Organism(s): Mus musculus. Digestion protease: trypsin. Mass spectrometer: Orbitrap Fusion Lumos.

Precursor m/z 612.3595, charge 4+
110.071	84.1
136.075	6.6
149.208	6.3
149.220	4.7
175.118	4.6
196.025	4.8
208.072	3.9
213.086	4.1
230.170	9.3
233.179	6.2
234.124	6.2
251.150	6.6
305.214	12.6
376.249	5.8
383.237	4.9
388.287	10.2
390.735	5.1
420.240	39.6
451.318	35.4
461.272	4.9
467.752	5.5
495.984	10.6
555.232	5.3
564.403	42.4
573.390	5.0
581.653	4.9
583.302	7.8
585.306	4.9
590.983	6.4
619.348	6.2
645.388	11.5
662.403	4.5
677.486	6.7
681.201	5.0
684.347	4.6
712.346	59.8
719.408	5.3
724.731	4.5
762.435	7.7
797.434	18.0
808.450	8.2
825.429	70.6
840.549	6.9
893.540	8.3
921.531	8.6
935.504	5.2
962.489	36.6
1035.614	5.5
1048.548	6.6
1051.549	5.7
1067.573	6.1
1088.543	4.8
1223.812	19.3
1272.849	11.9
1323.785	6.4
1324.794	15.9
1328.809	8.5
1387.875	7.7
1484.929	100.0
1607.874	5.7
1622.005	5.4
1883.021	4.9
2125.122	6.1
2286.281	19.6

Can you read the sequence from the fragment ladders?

Precursor (4+) at m/z 612.3595: neutral mass 2445.409 Da.

In the y series, reading runs from the C-terminus and begins at water plus a proton (19.018):
y1 451.318: +432.300 = K(+304.21)
y2 564.403: +113.085 = L/I
y3 677.486: +113.083 = L/I
y4 840.549: +163.063 = Y
y5 1272.849: +432.300 = K(+304.21)
y6 1387.875: +115.026 = D
y7 1484.929: +97.054 = P
Delta (MH+ - last y): 961.49 = a gap of unknown composition

The b series is read from the N-terminus and starts from a proton (1.007):
b1 420.240: +419.233 = possibly D, after taking off the terminal +304.21
b2 583.302: +163.062 = Y
b3 712.346: +129.044 = E
b4 825.429: +113.083 = L/I
b5 962.489: +137.060 = H
b 1883.021: +920.532 = a gap of unknown composition
Step from the last b ion to MH+ less water: 545.38 = a gap consistent with K(+304.21) + L/I

These steps get as far as [gap 419.233]YELHPDK(tmtpro)YLLK(tmtpro), leaving the gaps open. I and L are not distinguished.

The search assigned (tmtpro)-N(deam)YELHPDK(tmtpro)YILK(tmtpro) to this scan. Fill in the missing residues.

419.233 = (tmtpro)-N(deam) (calculated 419.234)
Peptide mass: 2445.409 Da (calculated).

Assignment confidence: confident, 99%
Interpreted peaks: 451.318 = y1 | 564.403 = y2 | 677.486 = y3 | 840.549 = y4 | 1272.849 = y5 | 1387.875 = y6 | 1484.929 = y7 | 420.240 = b1 | 583.302 = b2 | 712.346 = b3 | 825.429 = b4 | 962.489 = b5 | 1883.021 = b10 | 684.347 = a3 | 797.434 = a4 | 213.086 = internal-PD | 251.150 = internal-LH | 645.388 = internal-PDK(tmtpro) | 808.450 = internal-PDK(tmtpro)Y | 921.531 = internal-PDK(tmtpro)YI | 110.071 = imm H | 136.075 = imm Y | 305.214 = cleaved tag